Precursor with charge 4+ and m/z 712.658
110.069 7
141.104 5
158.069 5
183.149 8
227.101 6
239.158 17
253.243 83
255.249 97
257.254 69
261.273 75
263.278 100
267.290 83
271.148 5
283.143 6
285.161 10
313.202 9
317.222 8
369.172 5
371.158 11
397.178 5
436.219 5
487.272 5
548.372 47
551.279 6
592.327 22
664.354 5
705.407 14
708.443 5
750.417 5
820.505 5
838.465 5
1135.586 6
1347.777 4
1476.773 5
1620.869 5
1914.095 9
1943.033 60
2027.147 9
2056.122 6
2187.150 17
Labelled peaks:
| m/z | ion |
|---|---|
| 548.372 | y2 |
| 592.327 | b3 |
| 705.407 | b4 |
| 1135.586 | b8 |
| 1943.033 | b15 |
| 2056.122 | b16 |
| 2187.150 | b17 |
Proposed peptide: [+304.2071]-SAEILDSDVLDRPLNIMIPK[+304.2071]
Estimated confidence: 0.85
Runners-up: another sequence or form 0.15
Mods: a TMTpro tag on the N-terminus and a TMTpro tag on K20
Calculated monoisotopic mass: 2846.6073 Da
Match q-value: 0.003
Measured neutral mass: 2846.603 Da

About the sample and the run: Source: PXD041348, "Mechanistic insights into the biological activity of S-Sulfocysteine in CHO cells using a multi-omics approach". Sample origin: Cricetulus griseus. The sample: run type: fraction series; strain: CHO-K1 GS; material: cells; extract: tryptic peptides, high pH reversed-phase fraction; fraction: fraction 3. For digestion, trypsin was used. Tandem mass spectra were obtained on timsTOF Pro.